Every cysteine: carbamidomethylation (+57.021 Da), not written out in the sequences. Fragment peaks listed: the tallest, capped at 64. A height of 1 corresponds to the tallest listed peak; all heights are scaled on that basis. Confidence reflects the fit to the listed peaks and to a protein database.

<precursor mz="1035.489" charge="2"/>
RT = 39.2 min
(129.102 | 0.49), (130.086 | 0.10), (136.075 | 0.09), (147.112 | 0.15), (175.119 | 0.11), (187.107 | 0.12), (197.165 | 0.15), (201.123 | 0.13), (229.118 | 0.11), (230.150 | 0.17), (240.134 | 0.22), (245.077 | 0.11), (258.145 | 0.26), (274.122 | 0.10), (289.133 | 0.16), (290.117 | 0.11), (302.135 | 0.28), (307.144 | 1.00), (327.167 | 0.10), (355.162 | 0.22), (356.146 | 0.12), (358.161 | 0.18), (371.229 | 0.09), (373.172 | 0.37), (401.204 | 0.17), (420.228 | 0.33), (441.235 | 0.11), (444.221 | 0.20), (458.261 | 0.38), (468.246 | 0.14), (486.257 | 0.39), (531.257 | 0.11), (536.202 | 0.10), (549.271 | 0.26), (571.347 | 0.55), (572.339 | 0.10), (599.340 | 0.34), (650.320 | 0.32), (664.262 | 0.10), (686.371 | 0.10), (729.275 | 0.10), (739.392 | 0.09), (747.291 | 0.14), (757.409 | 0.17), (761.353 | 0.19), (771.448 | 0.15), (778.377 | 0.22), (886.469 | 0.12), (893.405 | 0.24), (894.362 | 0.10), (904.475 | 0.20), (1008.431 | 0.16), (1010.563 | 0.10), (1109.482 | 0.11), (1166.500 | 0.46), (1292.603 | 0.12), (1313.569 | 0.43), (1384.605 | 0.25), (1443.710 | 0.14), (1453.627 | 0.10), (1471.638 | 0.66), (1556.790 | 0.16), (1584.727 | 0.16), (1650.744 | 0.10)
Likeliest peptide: KEDLISAFGTDDQTEICK
Confidence: 99%
Modifications: only the fixed ones | Chemical formula: C87H140N22O34S | Calculated mass: 2068.9623 Da | Matched intensity: 80% | Bond coverage: 16 of 17 | Organism: Homo sapiens | Measured neutral mass: 2068.963 Da
Assigned peaks: 129.102 y1-18, 130.086 y1-17, 147.112 y1, 201.123 internal IS, 229.118 internal DL, 230.150 a2, 240.134 b2-18, 245.077 internal ED, 258.145 b2, 274.122 internal IC, 289.133 y2-18, 290.117 y2-17, 307.144 y2, 355.162 b3-18, 356.146 b3-17, 358.161 internal EDL, 373.172 b3, 420.228 y3, 458.261 a4, 468.246 b4-18, 486.257 b4, 531.257 y4-18, 549.271 y4, 571.347 a5, 599.340 b5, 650.320 y5, 686.371 b6, 739.392 b7-18, 757.409 b7, 761.353 b14(2+), 778.377 y6, 886.469 b8-18, 893.405 y7, 904.475 b8, 1008.431 y8, 1109.482 y9, 1166.500 y10, 1292.603 b12, 1313.569 y11, 1384.605 y12, 1453.627 y13-18, 1471.638 y13, 1584.727 y14, 1650.744 b15

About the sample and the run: Sample origin: Homo sapiens. Experimental condition: strain: HEK293T; material: cells; genotype: overexpression of Flag-tagged Amuc_2172; treatment: bait: Flag-Amuc_2172; extract: anti-Flag immunoprecipitation. Protease: trypsin. Instrument = Orbitrap Fusion Lumos; fragmentation = HCD.